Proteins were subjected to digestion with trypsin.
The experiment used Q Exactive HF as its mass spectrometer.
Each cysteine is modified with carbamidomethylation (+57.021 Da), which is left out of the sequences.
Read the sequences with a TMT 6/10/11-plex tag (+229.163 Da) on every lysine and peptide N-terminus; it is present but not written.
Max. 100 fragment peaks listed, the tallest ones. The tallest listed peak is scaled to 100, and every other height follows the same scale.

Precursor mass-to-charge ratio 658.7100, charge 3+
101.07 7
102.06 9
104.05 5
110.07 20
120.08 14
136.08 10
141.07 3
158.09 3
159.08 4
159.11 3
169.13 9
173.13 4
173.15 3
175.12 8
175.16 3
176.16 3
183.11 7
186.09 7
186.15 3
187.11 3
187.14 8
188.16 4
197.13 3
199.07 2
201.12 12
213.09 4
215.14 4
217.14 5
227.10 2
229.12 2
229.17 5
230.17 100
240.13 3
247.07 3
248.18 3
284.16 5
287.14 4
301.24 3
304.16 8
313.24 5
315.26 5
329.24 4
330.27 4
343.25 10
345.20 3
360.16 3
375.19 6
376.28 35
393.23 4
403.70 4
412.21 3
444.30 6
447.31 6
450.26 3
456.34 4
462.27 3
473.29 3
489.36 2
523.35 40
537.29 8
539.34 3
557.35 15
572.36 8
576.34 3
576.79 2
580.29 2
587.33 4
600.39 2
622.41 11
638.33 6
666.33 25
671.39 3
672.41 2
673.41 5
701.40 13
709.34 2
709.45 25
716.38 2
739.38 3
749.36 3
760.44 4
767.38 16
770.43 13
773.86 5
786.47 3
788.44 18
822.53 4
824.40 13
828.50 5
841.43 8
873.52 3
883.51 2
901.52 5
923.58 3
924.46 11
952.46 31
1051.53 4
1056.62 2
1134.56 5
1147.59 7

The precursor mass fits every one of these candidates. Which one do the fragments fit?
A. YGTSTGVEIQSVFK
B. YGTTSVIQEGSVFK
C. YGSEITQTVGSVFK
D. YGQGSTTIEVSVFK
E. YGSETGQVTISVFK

The answer is E. Matching b and y ions: 8 for A, 7 for B, 8 for C, 8 for D and 14 for E.

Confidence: 90%
Annotation:
101.07: imm. Q
102.06: imm. E
120.08: imm. F
136.08: imm. Y
230.17: intact tag
287.14: internal TGQ
376.28: y1
393.23: b1
450.26: b2
523.35: y2
537.29: b3
622.41: y3
638.33: a4
666.33: b4
709.45: y4
739.38: a5
749.36: b5-H2O
767.38: b5
822.53: y5
824.40: b6
923.58: y6
924.46: a7
952.46: b7
1051.53: b8
1134.56: b9-H2O